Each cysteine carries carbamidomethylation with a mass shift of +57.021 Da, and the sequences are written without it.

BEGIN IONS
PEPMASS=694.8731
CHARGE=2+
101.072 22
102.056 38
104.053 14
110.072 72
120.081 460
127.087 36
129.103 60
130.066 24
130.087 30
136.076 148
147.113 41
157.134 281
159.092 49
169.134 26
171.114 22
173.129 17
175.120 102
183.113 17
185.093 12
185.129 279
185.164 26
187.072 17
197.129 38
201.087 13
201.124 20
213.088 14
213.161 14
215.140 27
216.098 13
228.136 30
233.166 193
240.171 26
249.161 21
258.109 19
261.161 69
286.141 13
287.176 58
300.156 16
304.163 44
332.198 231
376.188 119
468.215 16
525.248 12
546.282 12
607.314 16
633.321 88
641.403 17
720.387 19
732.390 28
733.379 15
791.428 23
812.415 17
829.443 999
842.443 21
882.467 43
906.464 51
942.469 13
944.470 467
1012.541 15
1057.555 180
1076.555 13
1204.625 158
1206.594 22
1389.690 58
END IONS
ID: AIFIDPVSLEER
Est. probability: 99%
Monoisotopic mass: 1387.7347 Da
Cleavages seen: 8 of 11
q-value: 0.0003
Protein: PepSY domain-containing protein (HWQ14_10775, A0A7H8UE96)
Precursor neutral mass: 1387.732 Da
Marked peaks:
829.443 → y7
944.470 → y8
120.081 → imm F
157.134 → a2
185.129 → b2
332.198 → b3
233.166 → int IF-28
1057.555 → y9
1204.625 → y10
376.188 → int FID
175.120 → y1
633.321 → y5
261.161 → int IF
304.163 → y2
102.056 → imm E
197.129 → int PV
732.390 → y6
169.134 → int PV-28
201.124 → int SL
812.415 → y7-17
183.113 → int SL-18
173.129 → int SL-28
213.088 → int DP
185.093 → int DP-28

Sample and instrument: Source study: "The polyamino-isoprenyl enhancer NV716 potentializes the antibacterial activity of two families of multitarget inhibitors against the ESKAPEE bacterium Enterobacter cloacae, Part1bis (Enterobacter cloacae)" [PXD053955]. Organism of origin: Enterobacter cloacae. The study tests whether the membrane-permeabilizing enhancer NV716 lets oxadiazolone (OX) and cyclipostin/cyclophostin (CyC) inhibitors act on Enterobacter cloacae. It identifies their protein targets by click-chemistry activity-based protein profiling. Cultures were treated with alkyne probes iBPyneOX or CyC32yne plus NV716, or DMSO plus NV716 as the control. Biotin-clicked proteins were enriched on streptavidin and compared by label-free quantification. Sample conditions: strain: ATCC 23355; material: cell lysate; extract: streptavidin enrichment of click-labelled proteins. The protease here was trypsin. Acquisition instrument: Q Exactive Plus. Processing: isotope clusters collapsed and converted to charge 1; other peaks left as measured.